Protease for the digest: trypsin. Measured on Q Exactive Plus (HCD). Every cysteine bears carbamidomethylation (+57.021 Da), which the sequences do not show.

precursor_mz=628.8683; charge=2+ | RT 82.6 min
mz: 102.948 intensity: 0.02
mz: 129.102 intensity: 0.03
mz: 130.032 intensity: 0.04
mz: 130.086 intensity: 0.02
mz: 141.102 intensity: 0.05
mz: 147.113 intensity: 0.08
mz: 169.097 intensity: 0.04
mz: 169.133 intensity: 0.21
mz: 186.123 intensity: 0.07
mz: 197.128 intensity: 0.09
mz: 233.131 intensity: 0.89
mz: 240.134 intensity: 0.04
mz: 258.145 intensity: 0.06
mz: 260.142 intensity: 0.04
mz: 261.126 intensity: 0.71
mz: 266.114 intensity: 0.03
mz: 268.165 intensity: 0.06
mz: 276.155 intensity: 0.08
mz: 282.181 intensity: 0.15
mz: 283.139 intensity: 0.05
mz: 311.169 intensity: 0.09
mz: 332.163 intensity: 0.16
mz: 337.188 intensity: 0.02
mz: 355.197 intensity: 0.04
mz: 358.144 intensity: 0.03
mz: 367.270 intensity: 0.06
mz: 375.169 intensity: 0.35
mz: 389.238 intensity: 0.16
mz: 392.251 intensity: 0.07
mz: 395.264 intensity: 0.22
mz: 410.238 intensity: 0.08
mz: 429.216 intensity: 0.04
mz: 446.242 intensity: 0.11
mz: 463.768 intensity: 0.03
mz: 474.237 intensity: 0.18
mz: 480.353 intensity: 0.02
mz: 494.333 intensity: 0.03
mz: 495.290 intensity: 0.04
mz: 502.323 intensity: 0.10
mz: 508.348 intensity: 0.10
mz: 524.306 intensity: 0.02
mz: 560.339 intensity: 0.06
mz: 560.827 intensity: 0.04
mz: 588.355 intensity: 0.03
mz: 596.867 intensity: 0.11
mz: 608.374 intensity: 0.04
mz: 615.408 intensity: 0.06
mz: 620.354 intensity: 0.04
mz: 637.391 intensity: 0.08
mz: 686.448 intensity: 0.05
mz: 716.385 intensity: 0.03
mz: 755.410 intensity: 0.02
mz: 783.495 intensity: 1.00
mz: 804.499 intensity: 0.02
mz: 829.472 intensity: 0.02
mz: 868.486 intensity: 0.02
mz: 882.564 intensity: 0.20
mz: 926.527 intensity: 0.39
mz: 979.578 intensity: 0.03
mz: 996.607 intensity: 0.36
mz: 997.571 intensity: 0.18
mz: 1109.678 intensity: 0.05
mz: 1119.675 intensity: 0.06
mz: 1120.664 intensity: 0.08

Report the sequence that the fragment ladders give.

The neutral mass calculated from the precursor m/z 628.8683 and charge 2+ is 1255.722 Da.

y fragments, read from the C-terminus, starting with one water and one proton (19.018):
y1 147.113: +128.095 = K
y2 276.155: +129.042 = E
y3 389.238: +113.083 = L/I
y4 502.323: +113.085 = L/I
y5 615.408: +113.085 = L/I
y6 686.448: +71.040 = A
y7 783.495: +97.047 = P
y8 882.564: +99.069 = V
y9 996.607: +114.043 = N
Intact peptide (MH+) less the final y ion: 260.12 = a gap (could be L/I + M(+15.99), or P + Y, in either order)

With a proton (1.007) as the starting point, the b ladder from the N-terminus reads:
b2 261.126: +260.119 = a gap (could be L/I + M(+15.99), or P + Y, in either order)
b3 375.169: +114.043 = N
b4 474.237: +99.068 = V
b(n) 755.410: +281.173 = a gap, not read here
b(n) 868.486: +113.076 = L/I
Subtract the last b ion from the whole peptide (MH+, less water): 370.23 = a gap, not read here

The steps fix [gap 260.119]NVPALLLEK, where a mass stands for residues that they leave open. I and L are not distinguished.

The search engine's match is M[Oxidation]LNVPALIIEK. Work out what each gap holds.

The gap of 260.119 is M[Oxidation]L, calculated 260.119.
The whole peptide comes to 1255.721 Da, against 1255.722 measured.

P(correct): 0.99
Fragment ions: y1+ at 147.113; y2+ at 276.155; y3+ at 389.238; y4+ at 502.323; y5+ at 615.408; y6+ at 686.448; y7+ at 783.495; y7++ at 392.251; y8+ at 882.564; y9+ at 996.607; b2+ at 261.126; b3+ at 375.169; b4+ at 474.237; b7+ at 755.410; b8+ at 868.486; y1-H2O+ at 129.102; y1-NH3+ at 130.086; y2-H2O+ at 258.145; y9-NH3+ at 979.578; b2-CH4SO+ at 197.128; b3-CH4SO+ at 311.169; b3-NH3+ at 358.144; b4-CH4SO+ at 410.238; b8-CH4SO+ at 804.499; a2+ at 233.131; a4+ at 446.242; parent-CH4SO++ at 596.867; parent-NH3++ at 620.354; PA-CO internal at 141.102; PA internal at 169.097; VPA internal at 268.165; PAL internal at 282.181; PALI internal at 395.264; PALII internal at 508.348; PALIIE internal at 637.391
Another precursor seems to contribute: M[Oxidation]IAPIIDELAR, 2+, precursor 629.35. Ions: b3+ at 332.163; b4+ at 429.216; y7+ at 829.472; y8+ at 926.527; y9+ at 997.571